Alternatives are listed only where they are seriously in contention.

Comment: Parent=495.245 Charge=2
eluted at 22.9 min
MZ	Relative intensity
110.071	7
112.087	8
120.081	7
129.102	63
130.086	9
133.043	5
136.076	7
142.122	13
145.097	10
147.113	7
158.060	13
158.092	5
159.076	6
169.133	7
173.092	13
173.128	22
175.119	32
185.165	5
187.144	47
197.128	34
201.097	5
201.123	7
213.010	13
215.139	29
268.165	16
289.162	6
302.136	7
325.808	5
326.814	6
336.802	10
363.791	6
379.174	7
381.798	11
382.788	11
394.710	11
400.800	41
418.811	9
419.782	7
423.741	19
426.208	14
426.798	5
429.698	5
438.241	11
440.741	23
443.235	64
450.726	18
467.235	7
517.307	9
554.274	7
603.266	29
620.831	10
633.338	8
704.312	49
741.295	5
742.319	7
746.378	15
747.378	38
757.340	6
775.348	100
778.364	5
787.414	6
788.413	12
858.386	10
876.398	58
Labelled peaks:
175.119 y(1)+ +R
289.162 y(2)+ +N
443.235 y(4)+ +PG
603.266 y(5)+ +C[Carbamidomethyl]
302.136 y(5)++
704.312 y(6)+ +T
775.348 y(7)+ +A
876.398 y(8)+ +T
215.139 b(2)+ +LT
158.092 y(1)-NH3+
426.208 y(4)-NH3+
757.340 y(7)-H2O+
379.174 y(7)-H2O++
858.386 y(8)-H2O+
429.698 y(8)-H2O++
197.128 b(2)-H2O+
268.165 b(3)-H2O+
187.144 a(2)+
145.097 internal TA-CO
173.092 internal TA
112.087 immonium R-NH3
133.043 immonium C(cam)
Proposed peptide: LTATC[Carbamidomethyl]PGNR 50% / ITATC[Carbamidomethyl]PGNR 50%
These differ only by I and L, which have the same mass.
Measured neutral mass: 988.475 Da

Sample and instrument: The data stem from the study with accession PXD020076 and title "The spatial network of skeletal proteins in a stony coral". organism=Stylophora pistillata. Conditions of this sample: material: skeleton (cleaned skeletal powder); treatment: BS3 cross-linking; extract: EDTA-insoluble skeletal organic matrix. Protein digestion was performed with trypsin. Which instrument? Q Exactive HF.